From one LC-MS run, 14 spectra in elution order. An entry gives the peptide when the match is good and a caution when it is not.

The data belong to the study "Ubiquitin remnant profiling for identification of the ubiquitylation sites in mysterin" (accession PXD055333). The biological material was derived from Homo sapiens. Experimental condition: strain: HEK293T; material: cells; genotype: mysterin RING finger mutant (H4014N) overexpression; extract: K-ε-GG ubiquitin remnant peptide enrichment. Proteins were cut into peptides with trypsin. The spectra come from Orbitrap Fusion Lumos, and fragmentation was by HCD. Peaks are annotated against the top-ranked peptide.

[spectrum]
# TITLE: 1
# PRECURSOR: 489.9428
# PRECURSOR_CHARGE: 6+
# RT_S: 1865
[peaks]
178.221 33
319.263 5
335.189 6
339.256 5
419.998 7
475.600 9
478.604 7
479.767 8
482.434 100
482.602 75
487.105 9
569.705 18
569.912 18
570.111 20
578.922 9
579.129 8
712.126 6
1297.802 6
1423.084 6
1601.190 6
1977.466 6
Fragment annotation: -
Interpretation: unidentified

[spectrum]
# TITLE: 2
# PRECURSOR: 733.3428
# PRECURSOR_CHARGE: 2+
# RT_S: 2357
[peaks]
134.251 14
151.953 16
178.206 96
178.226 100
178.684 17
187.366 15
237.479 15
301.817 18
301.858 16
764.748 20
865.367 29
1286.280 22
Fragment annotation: y7 = 865.367
Interpretation: LMNK(+114.04)C(+57.02)EDISNK
Match probability: 60%
Not ruled out: n/a

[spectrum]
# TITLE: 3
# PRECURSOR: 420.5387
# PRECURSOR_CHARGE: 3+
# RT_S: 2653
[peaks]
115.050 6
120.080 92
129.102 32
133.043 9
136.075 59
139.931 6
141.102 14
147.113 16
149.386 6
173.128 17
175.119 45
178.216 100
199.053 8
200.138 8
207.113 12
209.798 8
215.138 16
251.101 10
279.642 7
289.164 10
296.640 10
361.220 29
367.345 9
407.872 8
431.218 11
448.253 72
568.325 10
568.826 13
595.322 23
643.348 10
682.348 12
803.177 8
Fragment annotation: y1 +R = 175.119 | y3 +SV = 361.220 | y4 +S = 448.253 | y5 +F = 595.322 | y6 +S = 682.348 | int(YS) = 251.101 | immonium F = 120.080 | immonium Y = 136.075
Interpretation: GK(+114.04)DYSFSSVR
Match probability: 95%
Not ruled out: n/a
Modified residues: a diglycine remnant of ubiquitin on K2
Error: +0.0 ppm
Cleavages seen: 5 of 9

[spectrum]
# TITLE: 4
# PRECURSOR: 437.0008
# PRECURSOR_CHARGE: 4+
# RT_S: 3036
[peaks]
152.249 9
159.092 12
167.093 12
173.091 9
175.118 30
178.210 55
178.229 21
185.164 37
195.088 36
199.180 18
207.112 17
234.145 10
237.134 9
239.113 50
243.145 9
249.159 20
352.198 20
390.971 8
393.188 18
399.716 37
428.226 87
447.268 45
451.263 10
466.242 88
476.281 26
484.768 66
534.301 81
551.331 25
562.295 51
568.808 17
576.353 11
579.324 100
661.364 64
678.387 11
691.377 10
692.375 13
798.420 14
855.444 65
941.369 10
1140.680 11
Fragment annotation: -
Interpretation: not identified

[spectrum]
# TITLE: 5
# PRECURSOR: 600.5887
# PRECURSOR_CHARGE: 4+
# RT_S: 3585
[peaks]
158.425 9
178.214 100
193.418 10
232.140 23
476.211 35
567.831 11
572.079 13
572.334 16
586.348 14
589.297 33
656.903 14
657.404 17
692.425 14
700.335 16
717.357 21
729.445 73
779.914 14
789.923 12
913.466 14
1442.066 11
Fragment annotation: -
Interpretation: unidentified

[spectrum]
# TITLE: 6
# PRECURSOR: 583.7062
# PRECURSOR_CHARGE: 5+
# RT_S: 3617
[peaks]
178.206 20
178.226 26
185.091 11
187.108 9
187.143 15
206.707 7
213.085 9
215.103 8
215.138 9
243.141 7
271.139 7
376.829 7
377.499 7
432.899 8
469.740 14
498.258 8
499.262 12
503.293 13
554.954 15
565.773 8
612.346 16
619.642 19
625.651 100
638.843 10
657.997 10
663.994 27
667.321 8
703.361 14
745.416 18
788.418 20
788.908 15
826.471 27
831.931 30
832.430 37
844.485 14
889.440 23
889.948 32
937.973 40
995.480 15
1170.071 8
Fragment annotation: -
Interpretation: no reliable match

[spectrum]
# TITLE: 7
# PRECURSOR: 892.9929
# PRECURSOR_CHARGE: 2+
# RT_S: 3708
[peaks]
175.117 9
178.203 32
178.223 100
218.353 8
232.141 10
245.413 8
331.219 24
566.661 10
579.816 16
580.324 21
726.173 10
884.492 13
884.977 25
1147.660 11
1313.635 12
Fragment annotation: -
Interpretation: none found

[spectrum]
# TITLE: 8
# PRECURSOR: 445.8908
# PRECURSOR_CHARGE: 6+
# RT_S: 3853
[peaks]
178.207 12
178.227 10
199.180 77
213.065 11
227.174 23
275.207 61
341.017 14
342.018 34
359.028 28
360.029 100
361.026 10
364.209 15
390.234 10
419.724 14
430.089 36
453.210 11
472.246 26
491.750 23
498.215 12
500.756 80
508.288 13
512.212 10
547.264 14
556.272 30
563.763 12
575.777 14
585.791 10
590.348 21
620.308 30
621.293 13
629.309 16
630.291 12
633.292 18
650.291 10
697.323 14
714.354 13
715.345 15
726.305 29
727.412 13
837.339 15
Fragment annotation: -
Interpretation: no reliable match

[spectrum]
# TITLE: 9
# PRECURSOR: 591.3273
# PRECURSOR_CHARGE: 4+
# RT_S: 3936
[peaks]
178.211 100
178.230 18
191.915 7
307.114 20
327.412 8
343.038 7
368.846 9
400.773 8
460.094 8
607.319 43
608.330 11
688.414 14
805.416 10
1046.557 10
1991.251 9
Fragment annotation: y7 = 805.416 | y9 +QL = 1046.557 | b5 = 607.319
Interpretation: HEILNPLVSK(+114.04)AQLSQTVQSR
Match probability: 60%
Not ruled out: n/a

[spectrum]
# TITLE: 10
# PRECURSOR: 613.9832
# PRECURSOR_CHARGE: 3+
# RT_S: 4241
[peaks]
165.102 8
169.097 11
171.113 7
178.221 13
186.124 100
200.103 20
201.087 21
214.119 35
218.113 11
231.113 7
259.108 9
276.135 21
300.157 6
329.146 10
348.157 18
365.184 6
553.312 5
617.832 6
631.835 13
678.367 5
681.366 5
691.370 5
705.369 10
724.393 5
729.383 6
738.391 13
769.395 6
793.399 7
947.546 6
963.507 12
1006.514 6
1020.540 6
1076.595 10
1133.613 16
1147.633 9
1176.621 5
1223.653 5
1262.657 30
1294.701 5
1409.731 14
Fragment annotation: -
Interpretation: no confident match

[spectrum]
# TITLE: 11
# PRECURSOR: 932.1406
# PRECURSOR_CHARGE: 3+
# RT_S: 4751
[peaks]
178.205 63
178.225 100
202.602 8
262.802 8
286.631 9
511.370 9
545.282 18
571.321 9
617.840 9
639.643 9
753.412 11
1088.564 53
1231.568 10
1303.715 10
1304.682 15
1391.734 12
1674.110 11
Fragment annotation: -
Interpretation: no reliable match

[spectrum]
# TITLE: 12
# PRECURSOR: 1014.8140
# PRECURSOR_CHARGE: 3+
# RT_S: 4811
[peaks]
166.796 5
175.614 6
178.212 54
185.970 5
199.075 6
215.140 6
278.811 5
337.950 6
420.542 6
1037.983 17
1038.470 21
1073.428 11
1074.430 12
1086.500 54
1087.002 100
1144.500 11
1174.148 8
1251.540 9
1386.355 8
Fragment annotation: -
Interpretation: no reliable match

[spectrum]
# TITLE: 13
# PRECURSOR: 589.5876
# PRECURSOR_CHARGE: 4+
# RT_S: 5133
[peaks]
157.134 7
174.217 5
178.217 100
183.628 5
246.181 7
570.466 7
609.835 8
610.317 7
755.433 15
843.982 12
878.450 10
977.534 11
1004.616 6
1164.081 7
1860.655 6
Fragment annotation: y2 +VK = 246.181 | y8 = 977.534 | y15++ = 843.982 | a2 = 157.134
Interpretation: ALLEK(+114.04)PGELSLLSYIRPDVK
Match probability: 60%
Not ruled out: n/a

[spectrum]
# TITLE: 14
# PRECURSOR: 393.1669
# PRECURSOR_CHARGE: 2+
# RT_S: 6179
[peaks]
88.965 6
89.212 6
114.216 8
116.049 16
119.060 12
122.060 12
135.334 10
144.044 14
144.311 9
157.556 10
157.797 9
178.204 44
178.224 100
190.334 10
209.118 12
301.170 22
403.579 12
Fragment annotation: -
Interpretation: unknown